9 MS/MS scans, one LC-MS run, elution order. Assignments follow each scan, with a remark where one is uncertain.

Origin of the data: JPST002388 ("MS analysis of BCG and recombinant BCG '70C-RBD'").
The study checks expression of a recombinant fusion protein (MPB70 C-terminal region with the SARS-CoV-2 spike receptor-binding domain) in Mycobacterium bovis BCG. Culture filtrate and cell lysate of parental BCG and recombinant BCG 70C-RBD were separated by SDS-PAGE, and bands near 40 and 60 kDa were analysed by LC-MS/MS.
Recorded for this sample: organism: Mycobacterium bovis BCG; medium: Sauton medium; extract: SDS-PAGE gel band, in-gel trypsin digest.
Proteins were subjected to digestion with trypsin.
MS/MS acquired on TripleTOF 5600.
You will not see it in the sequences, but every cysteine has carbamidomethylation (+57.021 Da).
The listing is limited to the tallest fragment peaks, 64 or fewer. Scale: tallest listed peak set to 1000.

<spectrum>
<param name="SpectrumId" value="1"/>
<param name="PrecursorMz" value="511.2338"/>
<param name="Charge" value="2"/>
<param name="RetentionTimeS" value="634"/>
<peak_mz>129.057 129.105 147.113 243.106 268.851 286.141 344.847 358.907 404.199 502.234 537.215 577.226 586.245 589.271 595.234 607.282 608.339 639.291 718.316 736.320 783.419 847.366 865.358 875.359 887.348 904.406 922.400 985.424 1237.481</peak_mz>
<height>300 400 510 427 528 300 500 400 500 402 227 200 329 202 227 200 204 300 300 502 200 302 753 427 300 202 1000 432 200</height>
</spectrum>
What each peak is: no ion series assigned
Proposed peptide: none found

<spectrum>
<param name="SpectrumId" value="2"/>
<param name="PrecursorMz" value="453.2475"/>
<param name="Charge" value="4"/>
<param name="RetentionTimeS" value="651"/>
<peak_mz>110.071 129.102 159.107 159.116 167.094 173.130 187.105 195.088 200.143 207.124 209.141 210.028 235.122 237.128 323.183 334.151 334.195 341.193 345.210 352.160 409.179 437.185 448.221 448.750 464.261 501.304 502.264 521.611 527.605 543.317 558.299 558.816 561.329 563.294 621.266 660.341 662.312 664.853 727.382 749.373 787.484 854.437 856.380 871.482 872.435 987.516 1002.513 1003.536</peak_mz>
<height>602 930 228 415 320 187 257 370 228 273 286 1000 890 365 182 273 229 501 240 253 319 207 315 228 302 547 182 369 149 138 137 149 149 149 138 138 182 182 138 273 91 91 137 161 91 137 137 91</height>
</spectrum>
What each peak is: no ion series assigned
Proposed peptide: unknown

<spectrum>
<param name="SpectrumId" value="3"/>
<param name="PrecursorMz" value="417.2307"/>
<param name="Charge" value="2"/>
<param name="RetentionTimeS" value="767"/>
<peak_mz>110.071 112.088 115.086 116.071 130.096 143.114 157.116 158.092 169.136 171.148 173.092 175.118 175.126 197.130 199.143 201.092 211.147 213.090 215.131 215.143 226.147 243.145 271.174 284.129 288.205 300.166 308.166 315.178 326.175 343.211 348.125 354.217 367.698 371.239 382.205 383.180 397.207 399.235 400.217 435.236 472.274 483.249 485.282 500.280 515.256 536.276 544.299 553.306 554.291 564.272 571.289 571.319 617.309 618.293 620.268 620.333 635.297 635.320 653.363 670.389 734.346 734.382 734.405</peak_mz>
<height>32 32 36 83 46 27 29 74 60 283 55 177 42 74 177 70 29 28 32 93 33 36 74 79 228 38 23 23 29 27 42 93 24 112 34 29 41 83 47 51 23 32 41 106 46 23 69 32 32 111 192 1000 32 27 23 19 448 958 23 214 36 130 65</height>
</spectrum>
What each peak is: no ion series assigned
Proposed peptide: unassigned

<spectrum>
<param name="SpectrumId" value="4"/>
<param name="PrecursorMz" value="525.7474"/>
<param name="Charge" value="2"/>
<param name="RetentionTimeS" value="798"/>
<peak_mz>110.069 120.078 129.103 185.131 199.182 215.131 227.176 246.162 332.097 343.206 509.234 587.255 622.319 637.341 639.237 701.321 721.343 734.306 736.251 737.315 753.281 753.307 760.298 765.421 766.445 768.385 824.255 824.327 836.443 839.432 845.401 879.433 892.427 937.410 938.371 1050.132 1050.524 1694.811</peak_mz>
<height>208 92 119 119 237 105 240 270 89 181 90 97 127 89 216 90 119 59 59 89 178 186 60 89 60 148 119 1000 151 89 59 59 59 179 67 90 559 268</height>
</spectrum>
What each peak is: no ion series assigned
Proposed peptide: unidentified

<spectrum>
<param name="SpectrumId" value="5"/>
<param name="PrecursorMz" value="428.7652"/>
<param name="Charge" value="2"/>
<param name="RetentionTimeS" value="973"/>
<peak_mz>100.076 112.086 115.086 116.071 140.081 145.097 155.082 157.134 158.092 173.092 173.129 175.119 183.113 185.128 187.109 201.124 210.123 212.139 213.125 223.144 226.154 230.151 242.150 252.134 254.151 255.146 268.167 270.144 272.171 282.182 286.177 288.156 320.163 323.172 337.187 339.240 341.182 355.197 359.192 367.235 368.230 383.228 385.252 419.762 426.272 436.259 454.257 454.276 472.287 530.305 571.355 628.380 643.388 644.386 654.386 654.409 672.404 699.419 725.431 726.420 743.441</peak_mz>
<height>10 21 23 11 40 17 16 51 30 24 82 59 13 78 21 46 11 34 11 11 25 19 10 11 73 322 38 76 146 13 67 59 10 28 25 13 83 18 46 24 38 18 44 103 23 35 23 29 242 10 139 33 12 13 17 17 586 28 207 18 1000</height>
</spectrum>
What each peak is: no ion series assigned
Proposed peptide: unknown

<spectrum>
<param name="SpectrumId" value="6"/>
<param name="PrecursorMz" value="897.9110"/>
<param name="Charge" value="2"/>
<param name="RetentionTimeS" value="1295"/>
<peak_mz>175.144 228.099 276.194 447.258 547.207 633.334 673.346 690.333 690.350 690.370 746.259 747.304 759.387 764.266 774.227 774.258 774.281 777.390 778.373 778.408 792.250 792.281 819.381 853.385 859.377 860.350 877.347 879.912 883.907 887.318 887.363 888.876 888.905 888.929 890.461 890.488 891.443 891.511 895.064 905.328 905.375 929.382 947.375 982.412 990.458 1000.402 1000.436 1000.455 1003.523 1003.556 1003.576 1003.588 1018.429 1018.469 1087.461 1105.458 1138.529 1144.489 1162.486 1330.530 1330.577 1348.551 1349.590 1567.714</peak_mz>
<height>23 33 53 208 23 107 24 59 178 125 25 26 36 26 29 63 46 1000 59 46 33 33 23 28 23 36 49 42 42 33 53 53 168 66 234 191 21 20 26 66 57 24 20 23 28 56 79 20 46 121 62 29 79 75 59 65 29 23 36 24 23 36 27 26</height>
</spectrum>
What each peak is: no ion series assigned
Proposed peptide: none found

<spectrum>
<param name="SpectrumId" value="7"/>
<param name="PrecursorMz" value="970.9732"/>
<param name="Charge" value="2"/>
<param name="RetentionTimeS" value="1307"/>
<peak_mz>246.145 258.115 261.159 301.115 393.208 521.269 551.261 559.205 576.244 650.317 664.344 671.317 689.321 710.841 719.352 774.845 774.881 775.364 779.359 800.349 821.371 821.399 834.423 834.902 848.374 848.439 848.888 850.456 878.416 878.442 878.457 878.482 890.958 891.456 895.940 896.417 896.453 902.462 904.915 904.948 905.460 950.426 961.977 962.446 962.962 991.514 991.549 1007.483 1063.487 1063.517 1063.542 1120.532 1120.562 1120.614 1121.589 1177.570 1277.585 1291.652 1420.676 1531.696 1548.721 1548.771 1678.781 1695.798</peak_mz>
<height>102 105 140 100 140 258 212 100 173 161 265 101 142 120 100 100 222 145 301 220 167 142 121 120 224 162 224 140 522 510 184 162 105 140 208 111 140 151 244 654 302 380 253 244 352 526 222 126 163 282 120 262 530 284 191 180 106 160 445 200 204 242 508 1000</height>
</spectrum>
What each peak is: no ion series assigned
Proposed peptide: not identified

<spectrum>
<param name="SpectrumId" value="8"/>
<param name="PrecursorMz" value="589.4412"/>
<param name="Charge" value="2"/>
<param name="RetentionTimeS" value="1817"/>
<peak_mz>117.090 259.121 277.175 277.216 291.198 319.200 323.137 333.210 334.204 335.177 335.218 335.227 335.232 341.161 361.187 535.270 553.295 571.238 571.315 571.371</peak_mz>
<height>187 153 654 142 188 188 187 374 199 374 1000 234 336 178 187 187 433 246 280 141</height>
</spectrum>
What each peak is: no ion series assigned
Proposed peptide: not identified

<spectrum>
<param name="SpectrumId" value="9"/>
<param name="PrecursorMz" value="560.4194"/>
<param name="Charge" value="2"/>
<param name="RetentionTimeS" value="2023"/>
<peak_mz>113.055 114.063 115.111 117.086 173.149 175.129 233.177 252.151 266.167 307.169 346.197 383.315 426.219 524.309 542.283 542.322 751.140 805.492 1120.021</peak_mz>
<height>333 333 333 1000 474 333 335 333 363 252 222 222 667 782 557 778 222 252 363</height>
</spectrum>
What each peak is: no ion series assigned
Proposed peptide: none found